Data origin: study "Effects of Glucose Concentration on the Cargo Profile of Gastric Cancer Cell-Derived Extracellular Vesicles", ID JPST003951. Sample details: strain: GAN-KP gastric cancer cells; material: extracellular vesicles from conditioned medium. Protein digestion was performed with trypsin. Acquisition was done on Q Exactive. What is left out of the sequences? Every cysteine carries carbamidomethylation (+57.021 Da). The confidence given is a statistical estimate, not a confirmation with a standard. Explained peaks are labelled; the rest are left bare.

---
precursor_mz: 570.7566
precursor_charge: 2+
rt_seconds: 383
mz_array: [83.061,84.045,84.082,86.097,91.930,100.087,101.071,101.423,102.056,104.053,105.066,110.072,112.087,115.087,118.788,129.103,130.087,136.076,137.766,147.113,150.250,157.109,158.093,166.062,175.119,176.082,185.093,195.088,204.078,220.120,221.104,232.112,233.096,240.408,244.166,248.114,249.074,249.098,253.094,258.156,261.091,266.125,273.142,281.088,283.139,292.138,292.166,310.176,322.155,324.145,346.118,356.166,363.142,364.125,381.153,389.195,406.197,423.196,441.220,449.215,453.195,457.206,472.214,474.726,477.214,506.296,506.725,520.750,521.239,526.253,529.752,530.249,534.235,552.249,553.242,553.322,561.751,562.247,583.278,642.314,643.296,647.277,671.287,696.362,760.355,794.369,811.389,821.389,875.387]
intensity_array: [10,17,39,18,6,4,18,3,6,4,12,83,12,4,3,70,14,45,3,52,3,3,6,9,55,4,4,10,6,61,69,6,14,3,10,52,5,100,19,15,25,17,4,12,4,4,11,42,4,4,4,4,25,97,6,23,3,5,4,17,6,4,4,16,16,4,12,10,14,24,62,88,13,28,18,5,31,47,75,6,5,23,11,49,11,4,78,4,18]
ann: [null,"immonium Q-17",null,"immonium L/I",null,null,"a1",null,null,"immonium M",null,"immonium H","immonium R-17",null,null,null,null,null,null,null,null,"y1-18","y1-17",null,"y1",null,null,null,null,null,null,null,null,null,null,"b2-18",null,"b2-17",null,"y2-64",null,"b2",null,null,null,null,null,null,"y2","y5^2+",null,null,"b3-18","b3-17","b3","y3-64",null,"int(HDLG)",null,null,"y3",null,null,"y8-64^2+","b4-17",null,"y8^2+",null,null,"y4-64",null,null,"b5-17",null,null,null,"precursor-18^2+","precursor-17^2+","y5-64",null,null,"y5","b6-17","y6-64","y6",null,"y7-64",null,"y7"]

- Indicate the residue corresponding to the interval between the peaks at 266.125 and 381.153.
  The interval measures 115.028 and matches aspartate (D), residue mass 115.027.

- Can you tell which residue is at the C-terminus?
  The residue is arginine (R).

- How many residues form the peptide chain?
  The peptide is 9 residues long.

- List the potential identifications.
  QHDLGHMM(ox)R
Match confidence: very likely, 85%
Lower-ranked matches: QHDLGHM(ox)MR (long shot, 10%)
Same sequence; the site is what is uncertain.